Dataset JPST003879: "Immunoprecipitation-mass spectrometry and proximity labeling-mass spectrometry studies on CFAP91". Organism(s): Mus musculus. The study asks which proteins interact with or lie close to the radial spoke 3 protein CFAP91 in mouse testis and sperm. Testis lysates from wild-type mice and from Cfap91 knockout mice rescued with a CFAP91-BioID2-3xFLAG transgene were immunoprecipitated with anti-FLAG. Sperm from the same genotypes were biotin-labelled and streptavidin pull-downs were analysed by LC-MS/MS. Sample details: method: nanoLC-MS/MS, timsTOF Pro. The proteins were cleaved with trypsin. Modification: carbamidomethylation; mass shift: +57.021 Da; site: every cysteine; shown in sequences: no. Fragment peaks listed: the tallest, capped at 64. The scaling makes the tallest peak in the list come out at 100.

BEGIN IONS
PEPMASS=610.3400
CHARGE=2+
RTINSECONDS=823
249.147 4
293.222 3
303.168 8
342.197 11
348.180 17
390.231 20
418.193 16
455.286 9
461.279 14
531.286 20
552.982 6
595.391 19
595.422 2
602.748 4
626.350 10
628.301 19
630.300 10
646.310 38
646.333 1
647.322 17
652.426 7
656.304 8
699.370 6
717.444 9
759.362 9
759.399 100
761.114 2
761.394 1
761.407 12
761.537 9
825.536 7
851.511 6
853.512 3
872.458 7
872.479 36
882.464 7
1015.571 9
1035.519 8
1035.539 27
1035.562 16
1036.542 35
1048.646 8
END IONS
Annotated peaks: y4 at 531.286, y5 at 646.310, y6 at 759.399, y7 at 872.479, y8 at 1035.539, b4 at 461.279, y5-H2O at 628.301, int. ILDL at 455.286, y8 iso1 at 1036.542
Candidate: AIYILDLQDR
Certainty: confident, 99%
Modifications: none; Precursor error: +3.8 ppm; Cleavages seen: 5 of 9; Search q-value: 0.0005; Protein match: Intraflagellar transport protein 172 homolog (Ift172, Q6VH22); Protein positions: 899-908; Protein's organism: Mus musculus; Residues the ladder does not order: A1-I2, L7-R10